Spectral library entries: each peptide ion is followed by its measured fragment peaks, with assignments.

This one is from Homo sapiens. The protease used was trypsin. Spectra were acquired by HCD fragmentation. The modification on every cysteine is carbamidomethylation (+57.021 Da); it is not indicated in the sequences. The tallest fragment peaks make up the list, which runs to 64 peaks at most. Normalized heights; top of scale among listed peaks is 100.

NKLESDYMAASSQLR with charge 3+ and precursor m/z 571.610
110.988 1
111.025 1
115.088 3 AA-CO internal
117.005 1
118.495 1
119.050 1
120.081 3
121.459 1
129.103 3
130.087 2
133.294 1
136.076 40 immonium Y
143.082 4 AA internal
143.811 2
159.076 2 AS internal
165.869 1
175.091 3 MA-CO internal
175.119 12 y1
203.085 2 MA internal
218.150 2
226.119 3 b2-NH3
243.146 4 b2
267.115 3
286.662 3 y5-H2O 2+
288.204 10 y2
295.108 2
406.210 2
411.704 3
416.261 8 y3
445.194 2 LESD internal
485.276 5 b4
503.295 31 y4
527.240 3
573.302 4 y5-NH3
590.328 88 y5
602.311 2
643.349 4 y6-H2O
661.365 91 y6
669.324 3 b6-H2O
687.331 33 b6
701.509 3
701.861 4
714.390 10 y7-H2O
732.402 100 y7
741.294 3
749.808 10
832.384 9 b7-H2O
833.365 7 b7-NH3
850.396 73 b7
863.442 15 y8
916.475 3
964.431 3
981.442 24 b8
1052.474 9 b9
1053.463 3
1104.987 3
Est. probability: 98%